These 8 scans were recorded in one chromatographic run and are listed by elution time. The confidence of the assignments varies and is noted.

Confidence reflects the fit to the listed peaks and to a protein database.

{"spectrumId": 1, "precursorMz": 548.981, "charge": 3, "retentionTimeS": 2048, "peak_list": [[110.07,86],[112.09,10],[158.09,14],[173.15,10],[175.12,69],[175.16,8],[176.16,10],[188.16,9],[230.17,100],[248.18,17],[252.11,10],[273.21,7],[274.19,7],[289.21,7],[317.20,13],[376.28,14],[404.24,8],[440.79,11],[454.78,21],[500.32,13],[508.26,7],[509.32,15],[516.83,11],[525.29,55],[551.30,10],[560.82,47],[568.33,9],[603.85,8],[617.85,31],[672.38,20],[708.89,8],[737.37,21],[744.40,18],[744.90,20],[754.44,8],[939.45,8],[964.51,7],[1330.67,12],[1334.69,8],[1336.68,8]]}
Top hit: (+229.16)-SSFK(+229.16)PDNHVR [99%]
Marked peaks: y(1) +R 175.12 | y(2) +V 274.19 | y(4) +NH 525.29 | y(6) +PD 737.37 | b(1) +(+229.16)-S 317.20 | b(2) +S 404.24 | b(3) +F 551.30 | b(4)^2 +K(+229.16) 454.78 | b(6)^2 +PD 560.82 | b(7)^2 +N 617.85 | y(1)-NH3 158.09 | y(4)-NH3 508.26 | a(1) 289.21 | NH internal 252.11 | imm H 110.07 | imm R-NH3 112.09 | whole tag 230.17

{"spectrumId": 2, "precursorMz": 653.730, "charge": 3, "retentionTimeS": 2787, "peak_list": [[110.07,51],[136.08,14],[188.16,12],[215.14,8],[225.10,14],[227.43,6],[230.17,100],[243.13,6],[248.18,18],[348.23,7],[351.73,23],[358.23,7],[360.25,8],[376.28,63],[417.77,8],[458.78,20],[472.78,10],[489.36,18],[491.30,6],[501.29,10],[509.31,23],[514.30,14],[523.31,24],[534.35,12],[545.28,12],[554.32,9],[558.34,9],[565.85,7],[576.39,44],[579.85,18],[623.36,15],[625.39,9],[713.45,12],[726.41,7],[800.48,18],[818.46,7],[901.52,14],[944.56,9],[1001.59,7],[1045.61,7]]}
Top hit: (+229.16)-K(+229.16)DNQTLSHSLK(+229.16) via the M+1 peak [99%]
Marked peaks: y(1) +K(+229.16) 376.28 | y(2) +L 489.36 | y(3) +S 576.39 | y(4) +H 713.45 | y(5) +S 800.48 | b(2)^2 +(+229.16)-K(+229.16)D 351.73 | b(4) +NQ 944.56 | b(4)^2 472.78 | b(5) +T 1045.61 | b(5)^2 523.31 | b(6)^2 +L 579.85 | b(7)^2 +S 623.36 | y(4)-H2O^2 348.23 | b(5)-H2O^2 514.30 | b(9)-H2O^2 726.41 | TL internal 215.14 | SH internal 225.10 | imm H 110.07 | whole tag 230.17

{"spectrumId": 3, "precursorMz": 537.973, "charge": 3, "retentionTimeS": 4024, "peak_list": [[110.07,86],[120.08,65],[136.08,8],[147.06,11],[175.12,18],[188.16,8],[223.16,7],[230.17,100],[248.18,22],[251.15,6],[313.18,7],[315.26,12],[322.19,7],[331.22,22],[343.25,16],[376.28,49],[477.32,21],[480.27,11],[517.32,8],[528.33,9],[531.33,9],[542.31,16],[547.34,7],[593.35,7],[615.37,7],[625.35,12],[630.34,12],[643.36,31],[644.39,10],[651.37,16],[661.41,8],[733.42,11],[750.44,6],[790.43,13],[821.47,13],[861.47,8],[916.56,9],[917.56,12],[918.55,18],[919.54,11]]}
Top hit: [+229.1629]-TPNTFAVC[+71.0371]TK[+229.1629] via the M+1 peak [90%]
Marked peaks: y(1) +K[+229.1629] 376.28 | y(2) +T 477.32 | y(3) +C[+71.0371] 651.37 | y(4) +V 750.44 | b(1) +[+229.1629]-T 331.22 | b(3) +PN 542.31 | b(4) +T 643.36 | b(5) +F 790.43 | b(6) +A 861.47 | y(4)-NH3 733.42 | b(4)-H2O 625.35 | a(4) 615.37 | imm F 120.08 | whole tag 230.17

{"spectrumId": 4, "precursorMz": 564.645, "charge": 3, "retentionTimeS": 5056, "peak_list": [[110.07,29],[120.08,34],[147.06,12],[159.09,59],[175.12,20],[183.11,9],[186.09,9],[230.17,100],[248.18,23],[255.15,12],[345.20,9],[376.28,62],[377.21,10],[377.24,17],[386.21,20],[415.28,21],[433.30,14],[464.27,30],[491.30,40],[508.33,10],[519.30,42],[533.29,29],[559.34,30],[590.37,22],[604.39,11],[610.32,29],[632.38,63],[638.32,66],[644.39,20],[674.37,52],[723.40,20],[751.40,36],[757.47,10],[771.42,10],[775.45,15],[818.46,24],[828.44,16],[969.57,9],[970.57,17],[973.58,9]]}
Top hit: [+229.1629]-FSC[+71.0371]IIGPN[-17.0265]GSGK[+229.1629] [40%]
Marked peaks: y(1) +K[+229.1629] 376.28 | y(2) +G 433.30 | y(5) +N[-17.0265]GS 674.37 | y(6) +P 771.42 | y(6)^2 386.21 | y(7) +G 828.44 | b(1) +[+229.1629]-F 377.24 | b(2) +S 464.27 | b(3) +C[+71.0371] 638.32 | b(4) +I 751.40 | y(4)-H2O 559.34 | y(6)-H2O^2 377.21 | y(9)-NH3^2 519.30 | a(3) 610.32 | a(4) 723.40 | imm F 120.08 | whole tag 230.17

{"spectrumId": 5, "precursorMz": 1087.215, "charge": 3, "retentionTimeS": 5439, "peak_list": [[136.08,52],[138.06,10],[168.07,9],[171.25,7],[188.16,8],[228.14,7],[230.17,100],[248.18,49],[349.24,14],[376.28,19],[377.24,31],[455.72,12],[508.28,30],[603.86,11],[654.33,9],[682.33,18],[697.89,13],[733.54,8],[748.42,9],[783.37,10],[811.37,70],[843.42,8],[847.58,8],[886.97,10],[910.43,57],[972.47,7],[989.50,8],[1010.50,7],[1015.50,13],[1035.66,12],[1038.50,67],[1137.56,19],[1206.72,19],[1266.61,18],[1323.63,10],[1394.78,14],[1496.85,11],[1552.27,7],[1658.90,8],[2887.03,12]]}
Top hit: [+229.1629]-FMC[+71.0371]EVQVEGYNYTGMGNSTNK[+229.1629]K[+229.1629] via the M+1 peak [90%]
Marked peaks: y(1) +K[+229.1629] 376.28 | y(2) +K[+229.1629] 733.54 | y(3) +N 847.58 | y(5) +ST 1035.66 | y(7) +GN 1206.72 | y(7)^2 603.86 | y(9) +GM 1394.78 | y(9)^2 697.89 | y(10)^2 +T 748.42 | y(11) +Y 1658.90 | y(12)^2 +N 886.97 | b(1) +[+229.1629]-F 377.24 | b(2) +M 508.28 | b(3) +C[+71.0371] 682.33 | b(4) +E 811.37 | b(5) +V 910.43 | b(6) +Q 1038.50 | b(7) +V 1137.56 | b(8) +E 1266.61 | b(9) +G 1323.63 | a(1) 349.24 | a(3) 654.33 | a(4) 783.37 | a(6) 1010.50 | VQ internal 228.14 | imm Y 136.08 | whole tag 230.17

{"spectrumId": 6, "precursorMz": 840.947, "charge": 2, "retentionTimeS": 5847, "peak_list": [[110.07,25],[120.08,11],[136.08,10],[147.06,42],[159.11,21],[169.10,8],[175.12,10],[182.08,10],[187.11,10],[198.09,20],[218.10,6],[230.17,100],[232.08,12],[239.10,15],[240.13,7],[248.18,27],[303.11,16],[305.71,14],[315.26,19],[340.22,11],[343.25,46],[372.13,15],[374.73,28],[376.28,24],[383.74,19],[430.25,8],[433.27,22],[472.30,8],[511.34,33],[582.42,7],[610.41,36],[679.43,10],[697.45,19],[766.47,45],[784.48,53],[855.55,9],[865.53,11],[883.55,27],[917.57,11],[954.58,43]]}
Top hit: [+229.1629]-LPAVSSVAC[+71.0371]GASVGY [90%]
Marked peaks: y(1) +Y 182.08 | y(2) +G 239.10 | b(1) +[+229.1629]-L 343.25 | b(3) +PA 511.34 | b(4) +V 610.41 | b(5) +S 697.45 | b(6) +S 784.48 | b(7) +V 883.55 | b(8) +A 954.58 | b(5)-H2O 679.43 | b(6)-H2O 766.47 | b(7)-H2O 865.53 | a(1) 315.26 | a(4) 582.42 | a(7) 855.55 | VS-CO internal 159.11 | PA internal 169.10 | VS internal 187.11 | C[+71.0371]G internal 232.08 | AC[+71.0371]G internal 303.11 | imm Y 136.08 | whole tag 230.17

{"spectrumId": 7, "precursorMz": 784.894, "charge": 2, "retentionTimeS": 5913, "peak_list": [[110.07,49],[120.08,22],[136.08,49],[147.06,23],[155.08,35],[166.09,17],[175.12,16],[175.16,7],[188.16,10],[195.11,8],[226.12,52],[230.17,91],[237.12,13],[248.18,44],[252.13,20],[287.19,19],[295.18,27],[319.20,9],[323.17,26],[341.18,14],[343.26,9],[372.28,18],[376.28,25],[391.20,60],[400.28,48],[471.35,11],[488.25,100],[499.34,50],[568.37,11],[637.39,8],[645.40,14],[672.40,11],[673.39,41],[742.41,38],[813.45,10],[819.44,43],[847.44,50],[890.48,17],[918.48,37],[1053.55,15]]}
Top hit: [+229.1629]-GLVC[+71.0371]C[+71.0371]AYPPGAF [90%]
Marked peaks: y(1) +F 166.09 | y(2) +A 237.12 | y(4) +PG 391.20 | y(5) +P 488.25 | b(1) +[+229.1629]-G 287.19 | b(2) +L 400.28 | b(3) +V 499.34 | b(4) +C[+71.0371] 673.39 | b(5) +C[+71.0371] 847.44 | b(6) +A 918.48 | a(2) 372.28 | a(3) 471.35 | a(4) 645.40 | a(5) 819.44 | a(6) 890.48 | PG internal 155.08 | PP internal 195.11 | PGA internal 226.12 | PPG internal 252.13 | PPGA internal 323.17 | imm F 120.08 | imm Y 136.08 | whole tag 230.17

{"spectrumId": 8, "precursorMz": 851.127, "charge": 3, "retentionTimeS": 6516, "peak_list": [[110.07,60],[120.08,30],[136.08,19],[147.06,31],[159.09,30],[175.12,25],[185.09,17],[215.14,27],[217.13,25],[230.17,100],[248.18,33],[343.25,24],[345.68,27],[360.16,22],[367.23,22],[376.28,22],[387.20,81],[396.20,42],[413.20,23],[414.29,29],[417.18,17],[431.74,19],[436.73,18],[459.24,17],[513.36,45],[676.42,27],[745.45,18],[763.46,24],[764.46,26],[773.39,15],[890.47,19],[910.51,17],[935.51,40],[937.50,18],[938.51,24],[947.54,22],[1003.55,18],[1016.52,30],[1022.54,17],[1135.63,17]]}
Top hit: (+229.16)-HHGETVLPSLDLSPQQIFFR via the M+1 peak [90%]
Marked peaks: y(1) +R 175.12 | y(7) 935.51 | y(8) +S 1022.54 | y(9) +L 1135.63 | b(1) +(+229.16)-H 367.23 | b(4)^2 +HGE 345.68 | b(5)^2 +T 396.20 | b(6) +V 890.47 | b(7) +L 1003.55 | b(5)-H2O 773.39 | b(5)-H2O^2 387.20 | b(6)-H2O^2 436.73 | PSLD internal 413.20 | imm H 110.07 | imm F 120.08 | whole tag 230.17

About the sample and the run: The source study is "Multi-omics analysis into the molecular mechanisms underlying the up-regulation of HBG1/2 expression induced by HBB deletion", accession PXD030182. Sample organism: Homo sapiens. Sample details: strain: HUDEP2; material: cells; mixed conditions: wild type and HBB knockout. The proteins were cleaved with trypsin. Instrument used: LTQ Orbitrap. Fragmentation used: HCD.